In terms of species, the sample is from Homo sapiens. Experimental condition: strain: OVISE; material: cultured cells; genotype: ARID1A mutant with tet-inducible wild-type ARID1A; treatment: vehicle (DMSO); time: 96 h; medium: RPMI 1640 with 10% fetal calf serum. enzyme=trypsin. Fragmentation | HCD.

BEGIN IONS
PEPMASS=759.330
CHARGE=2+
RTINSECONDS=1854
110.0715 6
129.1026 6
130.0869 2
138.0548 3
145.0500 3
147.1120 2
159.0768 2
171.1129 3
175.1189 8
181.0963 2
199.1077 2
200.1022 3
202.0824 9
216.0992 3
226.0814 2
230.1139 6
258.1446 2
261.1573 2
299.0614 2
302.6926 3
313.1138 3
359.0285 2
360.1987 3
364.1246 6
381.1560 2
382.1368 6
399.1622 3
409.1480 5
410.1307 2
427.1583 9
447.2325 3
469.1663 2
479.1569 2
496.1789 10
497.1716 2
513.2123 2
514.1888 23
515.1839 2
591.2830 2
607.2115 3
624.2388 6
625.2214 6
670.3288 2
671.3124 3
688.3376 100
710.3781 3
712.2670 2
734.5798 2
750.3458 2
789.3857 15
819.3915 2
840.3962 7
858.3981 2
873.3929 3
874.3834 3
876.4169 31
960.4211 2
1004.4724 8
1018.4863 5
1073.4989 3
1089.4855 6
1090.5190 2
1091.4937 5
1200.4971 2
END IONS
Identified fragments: {"y1": 175.1189, "y3": 360.1987, "y4": 447.2325, "y6": 591.2830, "y7": 688.3376, "y8": 789.3857, "y9": 876.4169, "y10": 1004.4724, "b2": 226.0814, "b3": 313.1138, "b4": 427.1583, "b5": 514.1888, "y7-H2O": 670.3288, "y7-NH3": 671.3124, "y9-H2O": 858.3981, "y11-H2O": 1073.4989, "b4-H2O": 409.1480, "b4-NH3": 410.1307, "b5-H2O": 496.1789, "b6-H2O": 624.2388, "b6-NH3": 625.2214, "a4": 399.1622, "internal-TP-CO": 171.1129, "internal-TP-H2O": 181.0963, "internal-TP": 199.1077, "internal-NS": 202.0824, "internal-SQ": 216.0992}
Candidate peptides: {"(-17.03)-QNSNSQSTPGSSGQR": 0.99}
Modifications: cyclisation to pyroglutamate on the N-terminus
Elemental formula: C57H92N22O27
Share of listed intensity explained: 70%
Cleavages seen: 11 of 14
Precursor neutral mass: 1516.645 Da